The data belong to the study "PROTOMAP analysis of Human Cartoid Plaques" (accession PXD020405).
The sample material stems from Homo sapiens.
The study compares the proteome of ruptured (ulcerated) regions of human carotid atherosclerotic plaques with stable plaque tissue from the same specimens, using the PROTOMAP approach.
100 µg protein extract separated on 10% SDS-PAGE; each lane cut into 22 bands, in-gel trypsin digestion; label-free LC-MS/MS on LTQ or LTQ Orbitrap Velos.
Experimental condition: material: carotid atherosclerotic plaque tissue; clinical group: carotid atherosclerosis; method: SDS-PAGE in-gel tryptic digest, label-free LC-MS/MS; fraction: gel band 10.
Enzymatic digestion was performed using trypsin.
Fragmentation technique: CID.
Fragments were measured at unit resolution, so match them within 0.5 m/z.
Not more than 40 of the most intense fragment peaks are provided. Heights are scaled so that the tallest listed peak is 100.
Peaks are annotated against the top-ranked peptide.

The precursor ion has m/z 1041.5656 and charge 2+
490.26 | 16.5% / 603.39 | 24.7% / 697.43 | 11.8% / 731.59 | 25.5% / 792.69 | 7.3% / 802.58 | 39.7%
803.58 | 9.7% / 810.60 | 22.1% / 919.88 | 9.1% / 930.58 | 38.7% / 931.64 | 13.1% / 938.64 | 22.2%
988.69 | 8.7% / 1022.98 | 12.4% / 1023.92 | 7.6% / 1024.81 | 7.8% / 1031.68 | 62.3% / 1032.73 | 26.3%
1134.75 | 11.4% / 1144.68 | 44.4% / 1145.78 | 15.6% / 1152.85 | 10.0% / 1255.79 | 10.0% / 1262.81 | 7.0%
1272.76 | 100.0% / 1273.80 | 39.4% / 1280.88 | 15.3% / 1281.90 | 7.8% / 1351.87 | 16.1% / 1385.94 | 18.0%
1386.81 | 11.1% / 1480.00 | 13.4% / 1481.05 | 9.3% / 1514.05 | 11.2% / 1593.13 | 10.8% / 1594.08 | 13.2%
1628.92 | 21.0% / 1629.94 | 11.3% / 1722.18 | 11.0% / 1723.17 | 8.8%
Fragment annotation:
mz,ion
1272.76,y10
1031.68,y8
1144.68,y9
802.58,y6
1273.80,y10 isotope
930.58,y7
731.59,y5
603.39,y4
938.64,b9
810.60,b8
1628.92,y13
1385.94,y11
490.26,y3
1351.87,b13
1145.78,y9 isotope
1280.88,b12
1480.00,b14
1594.08,b15 isotope
931.64,y7 isotope
697.43,b7
1134.75,b11-H2O
1629.94,y13 isotope
1514.05,y12
1386.81,y11 isotope
1722.18,b16
1593.13,b15
1255.79,y10-NH3
1152.85,b11
803.58,y6 isotope
1481.05,b14 isotope
1723.17,b16 isotope
1281.90,b12 isotope
792.69,b8-H2O
1262.81,b12-H2O
Leading candidate: IIGAVDQIQLTQAQLEE(+57.02)R (0.45); IIGAVDQIQLTQAQLE(+57.02)ER (0.30)
Localization is not certain.